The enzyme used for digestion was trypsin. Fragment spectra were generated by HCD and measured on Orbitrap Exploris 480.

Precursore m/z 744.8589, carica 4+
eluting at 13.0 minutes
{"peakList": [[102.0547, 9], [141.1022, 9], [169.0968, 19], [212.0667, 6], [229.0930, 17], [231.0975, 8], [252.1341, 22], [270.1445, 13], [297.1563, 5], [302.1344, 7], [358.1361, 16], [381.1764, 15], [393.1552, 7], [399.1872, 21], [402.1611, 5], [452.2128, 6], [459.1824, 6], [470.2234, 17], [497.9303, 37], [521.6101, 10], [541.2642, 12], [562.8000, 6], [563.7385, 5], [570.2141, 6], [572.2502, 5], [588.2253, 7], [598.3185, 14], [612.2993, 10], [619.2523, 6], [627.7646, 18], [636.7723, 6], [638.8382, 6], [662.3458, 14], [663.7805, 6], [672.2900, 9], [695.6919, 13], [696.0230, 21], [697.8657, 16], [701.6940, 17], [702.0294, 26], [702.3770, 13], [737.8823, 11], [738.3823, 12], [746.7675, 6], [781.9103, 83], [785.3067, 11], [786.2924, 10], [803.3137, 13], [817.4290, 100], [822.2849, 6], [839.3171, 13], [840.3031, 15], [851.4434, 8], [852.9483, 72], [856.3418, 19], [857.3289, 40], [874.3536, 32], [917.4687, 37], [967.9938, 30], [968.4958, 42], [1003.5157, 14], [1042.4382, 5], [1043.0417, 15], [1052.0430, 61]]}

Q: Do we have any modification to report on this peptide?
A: None.

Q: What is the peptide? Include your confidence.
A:
* NNETENTAPATEAAAPAQAQQPATGGRGPR [0.99]

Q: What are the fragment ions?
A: 102.0547 = immonium E, 141.1022 = int AP-28, 169.0968 = int AP, 212.0667 = b(2)-17, 229.0930 = b(2), 231.0975 = int ET, 252.1341 = int TAP-18, 270.1445 = int TAP, 297.1563 = int PAQ, 302.1344 = int ATE, 358.1361 = b(3), 399.1872 = int PATE, 459.1824 = b(4), 470.2234 = int PATEA, 497.9303 = y(15)^3, 521.6101 = y(16)^3, 541.2642 = int PATEAA, 562.8000 = y(11)^2, 570.2141 = b(5)-18, 588.2253 = b(5), 598.3185 = y(12)^2, 662.3458 = y(13)^2, 697.8657 = y(14)^2, 701.6940 = y(22)^3, 702.0294 = y(22)^3 13C, 737.8823 = y(15)-17^2, 738.3823 = y(15)-17^2 13C, 781.9103 = y(16)^2, 785.3067 = b(7)-18, 786.2924 = b(7)-17, 803.3137 = b(7), 817.4290 = y(17)^2, 851.4434 = y(9)-17, 852.9483 = y(18)^2, 856.3418 = b(8)-18, 857.3289 = b(8)-17, 874.3536 = b(8), 917.4687 = y(19)^2, 967.9938 = y(20)^2, 968.4958 = y(20)^2 13C, 1003.5157 = y(21)^2, 1042.4382 = b(10), 1043.0417 = y(22)-18^2, 1052.0430 = y(22)^2

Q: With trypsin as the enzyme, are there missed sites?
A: Number missed: 1, directly after R27.